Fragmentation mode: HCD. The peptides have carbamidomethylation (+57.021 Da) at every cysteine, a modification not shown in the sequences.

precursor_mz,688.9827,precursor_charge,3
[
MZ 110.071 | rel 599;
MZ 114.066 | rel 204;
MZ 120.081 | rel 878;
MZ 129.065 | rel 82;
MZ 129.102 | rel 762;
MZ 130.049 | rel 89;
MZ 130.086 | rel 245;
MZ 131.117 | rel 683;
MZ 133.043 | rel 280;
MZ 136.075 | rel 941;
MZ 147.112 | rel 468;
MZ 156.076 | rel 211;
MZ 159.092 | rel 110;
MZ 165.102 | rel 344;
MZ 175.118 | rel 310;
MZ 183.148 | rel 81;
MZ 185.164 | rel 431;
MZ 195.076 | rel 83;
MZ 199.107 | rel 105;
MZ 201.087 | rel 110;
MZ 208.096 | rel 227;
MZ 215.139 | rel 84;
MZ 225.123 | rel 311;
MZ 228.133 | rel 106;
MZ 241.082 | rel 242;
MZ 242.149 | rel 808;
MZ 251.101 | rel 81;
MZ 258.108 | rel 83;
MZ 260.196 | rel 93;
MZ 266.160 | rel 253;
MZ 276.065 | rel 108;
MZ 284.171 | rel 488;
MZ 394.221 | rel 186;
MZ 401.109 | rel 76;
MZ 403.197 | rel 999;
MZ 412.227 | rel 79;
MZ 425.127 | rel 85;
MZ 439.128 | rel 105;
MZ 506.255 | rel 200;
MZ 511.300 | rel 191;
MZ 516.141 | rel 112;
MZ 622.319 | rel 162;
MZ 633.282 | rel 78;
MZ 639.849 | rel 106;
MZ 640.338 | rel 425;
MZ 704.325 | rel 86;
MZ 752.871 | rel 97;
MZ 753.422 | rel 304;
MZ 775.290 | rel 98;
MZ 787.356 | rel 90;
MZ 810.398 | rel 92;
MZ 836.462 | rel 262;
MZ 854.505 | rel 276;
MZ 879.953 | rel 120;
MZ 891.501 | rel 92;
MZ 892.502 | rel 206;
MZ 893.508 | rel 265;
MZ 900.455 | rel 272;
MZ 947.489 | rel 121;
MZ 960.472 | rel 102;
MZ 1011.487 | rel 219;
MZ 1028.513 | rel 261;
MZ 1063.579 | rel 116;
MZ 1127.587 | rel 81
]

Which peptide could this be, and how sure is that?
LQEECDYVQM(ox)IEVQHK 0.99

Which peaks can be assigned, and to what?
147.112: y1, 284.171: y2, 412.227: y3, 511.300: y4, 640.338: y5, 753.422: y6, 900.455: y7, 1028.513: y8, 1127.587: y9, 242.149: b2, 775.290: b6, 129.102: y1-H2O, 130.086: y1-NH3, 266.160: y2-H2O, 394.221: y3-H2O, 622.319: y5-H2O, 836.462: y7-CH4SO, 1011.487: y8-NH3, 506.255: y8-NH3++, 1063.579: y9-CH4SO, 225.123: b2-NH3, 439.128: CDY internal, 110.071: imm. H, 133.043: imm. C(cam), 136.075: imm. Y

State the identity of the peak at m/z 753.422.
For m/z 753.422, the assignment is y6: the last 6 residues (IEVQHK), charge 1+.

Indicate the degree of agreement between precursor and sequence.
We calculate m/z 688.9837, so the error is -1.4 ppm.